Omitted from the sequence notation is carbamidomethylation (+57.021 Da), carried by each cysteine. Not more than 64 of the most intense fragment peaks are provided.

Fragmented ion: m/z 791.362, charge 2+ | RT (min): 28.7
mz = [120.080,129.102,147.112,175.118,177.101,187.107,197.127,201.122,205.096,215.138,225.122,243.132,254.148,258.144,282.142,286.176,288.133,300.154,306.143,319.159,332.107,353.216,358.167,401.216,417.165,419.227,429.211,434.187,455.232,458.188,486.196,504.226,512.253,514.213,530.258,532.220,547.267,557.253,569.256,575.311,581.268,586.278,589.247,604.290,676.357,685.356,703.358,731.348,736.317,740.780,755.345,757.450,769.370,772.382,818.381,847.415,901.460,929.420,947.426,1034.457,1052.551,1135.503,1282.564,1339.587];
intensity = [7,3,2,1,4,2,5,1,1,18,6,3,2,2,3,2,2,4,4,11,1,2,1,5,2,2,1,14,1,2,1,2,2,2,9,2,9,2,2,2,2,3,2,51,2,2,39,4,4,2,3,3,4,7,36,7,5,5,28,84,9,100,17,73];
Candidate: EIGFTSEDVGLDGDK (near certain)
PTMs: none | Monoisotopic mass: 1580.7206 Da | Explained intensity: 85% | Bond coverage: 12 of 14 | Precursor neutral mass: 1580.709 Da | Stretches of unproven order: E1-I2, G13-D14
Peaks accounted for:
imm F	120.08
y1-H2O	129.10
y1	147.11
internal-GF-CO	177.10
internal-GF	205.10
a2	215.14
b2-H2O	225.12
b2	243.13
b3-H2O	282.14
internal-GFT-H2O	288.13
b3	300.15
internal-GFT	306.14
y3	319.16
internal-SED	332.11
internal-IGFT	419.23
b4-H2O	429.21
y4	434.19
b5-H2O	530.26
y5	547.27
y6-H2O	586.28
y6	604.29
y7	703.36
y8	818.38
y9-H2O	929.42
y9	947.43
y10	1034.46
y11	1135.50
y12	1282.56
y13	1339.59

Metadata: Biological source: Polytomella sp. SAG 198.80. Sample conditions: strain: SAG 198.80; material: cells; medium: HAP medium with acetate (1 gC/L); time: exponential growth phase. For digestion, trypsin was used. Instrument of acquisition: Q Exactive HF.